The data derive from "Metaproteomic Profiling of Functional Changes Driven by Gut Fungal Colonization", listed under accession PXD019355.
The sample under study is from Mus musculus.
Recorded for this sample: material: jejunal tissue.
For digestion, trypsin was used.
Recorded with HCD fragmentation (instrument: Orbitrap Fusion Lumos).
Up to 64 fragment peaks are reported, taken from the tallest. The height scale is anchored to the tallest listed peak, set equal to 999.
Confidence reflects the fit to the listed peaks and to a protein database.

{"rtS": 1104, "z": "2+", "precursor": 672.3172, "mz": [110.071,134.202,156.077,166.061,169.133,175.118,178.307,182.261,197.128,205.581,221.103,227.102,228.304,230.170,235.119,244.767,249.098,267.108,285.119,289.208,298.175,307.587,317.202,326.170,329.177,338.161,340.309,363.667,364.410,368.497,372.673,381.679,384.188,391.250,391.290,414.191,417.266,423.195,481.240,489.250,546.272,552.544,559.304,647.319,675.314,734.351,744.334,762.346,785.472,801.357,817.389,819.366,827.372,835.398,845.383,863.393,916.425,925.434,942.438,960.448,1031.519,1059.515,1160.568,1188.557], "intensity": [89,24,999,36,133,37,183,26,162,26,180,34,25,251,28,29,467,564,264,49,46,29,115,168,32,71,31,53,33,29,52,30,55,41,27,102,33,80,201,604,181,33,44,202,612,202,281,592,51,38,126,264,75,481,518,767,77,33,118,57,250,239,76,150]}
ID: [+229.1629]-SGDGESTPVEH (confidence 0.99)
Modified residues: a TMT 6/10/11-plex tag on the N-terminus | Molecular formula: C52[13C]4H87N14[15N]O23 | Theoretical neutral mass: 1342.6204 Da | Precursor error: -0.4 ppm | Bonds covered: 9 of 10 | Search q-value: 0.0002 | Precursor neutral mass: 1342.620 Da | Peptide ends: one end was not made by the enzyme | Stretches of unproven order: G2-D3
Marked peaks:
- 110.071: imm H
- 156.077: y1
- 169.133: int(PV-CO)
- 197.128: int(PV)
- 230.170: intact tag
- 267.108: y2-H2O
- 285.119: y2
- 289.208: a1
- 298.175: int(TPV)
- 317.202: b1
- 326.170: int(PVE)
- 384.188: y3
- 481.240: y4
- 489.250: b3
- 546.272: b4
- 647.319: a5
- 675.314: b5
- 734.351: a6
- 744.334: b6-H2O
- 762.346: b6
- 835.398: a7
- 845.383: b7-H2O
- 863.393: b7
- 942.438: b8-H2O
- 960.448: b8
- 1031.519: a9
- 1059.515: b9
- 1160.568: a10
- 1188.557: b10